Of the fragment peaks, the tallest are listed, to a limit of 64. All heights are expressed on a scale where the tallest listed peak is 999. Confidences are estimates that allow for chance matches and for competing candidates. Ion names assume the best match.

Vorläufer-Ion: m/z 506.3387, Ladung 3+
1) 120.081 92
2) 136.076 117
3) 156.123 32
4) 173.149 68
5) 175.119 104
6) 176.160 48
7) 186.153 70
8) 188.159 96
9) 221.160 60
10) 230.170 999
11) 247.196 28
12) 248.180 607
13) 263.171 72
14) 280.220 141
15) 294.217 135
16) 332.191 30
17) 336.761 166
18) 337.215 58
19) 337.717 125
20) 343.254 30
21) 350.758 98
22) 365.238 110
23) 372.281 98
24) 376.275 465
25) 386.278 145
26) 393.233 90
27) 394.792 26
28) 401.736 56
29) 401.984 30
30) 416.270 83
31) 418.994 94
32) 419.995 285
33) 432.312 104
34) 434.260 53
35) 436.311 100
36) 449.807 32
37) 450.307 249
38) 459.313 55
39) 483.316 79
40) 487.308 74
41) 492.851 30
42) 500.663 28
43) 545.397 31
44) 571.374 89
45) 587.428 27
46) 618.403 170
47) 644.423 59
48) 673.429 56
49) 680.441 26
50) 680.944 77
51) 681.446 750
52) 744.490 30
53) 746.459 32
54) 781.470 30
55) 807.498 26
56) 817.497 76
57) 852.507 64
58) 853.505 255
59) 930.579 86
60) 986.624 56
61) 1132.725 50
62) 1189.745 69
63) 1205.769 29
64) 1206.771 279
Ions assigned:
* 376.28 = y1
* 618.40 = y3
* 746.46 = y4
* 817.50 = y5
* 930.58 = y6
* 587.43 = b1
* 294.22 = b1^2+
* 350.76 = b2^2+
* 386.28 = b3^2+
* 450.31 = b4^2+
* 571.37 = b6^2+
* 487.31 = y2-H2O
* 500.66 = parent-NH3^3+
* 230.17 = tag ion
Interpretation: (+229.16)-K(+229.16)LAQLEK(+229.16) (good, 95%)
PTMs: a TMT 6/10/11-plex tag on the N-terminus, a TMT 6/10/11-plex tag on K1 and a TMT 6/10/11-plex tag on K7 | Elemental formula: C61[13C]12H128N13[15N]3O17 | Calculated monoisotopic mass: 1515.9957 Da | Precursor mass error: -0.9 ppm | Cleavages seen: 5 of 6 | Neutral mass: 1515.994 Da

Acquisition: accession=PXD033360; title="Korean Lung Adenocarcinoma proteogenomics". In terms of species, the sample is from Homo sapiens. Proteins were cut into peptides with trypsin. Instrument = Q Exactive; fragmentation = HCD.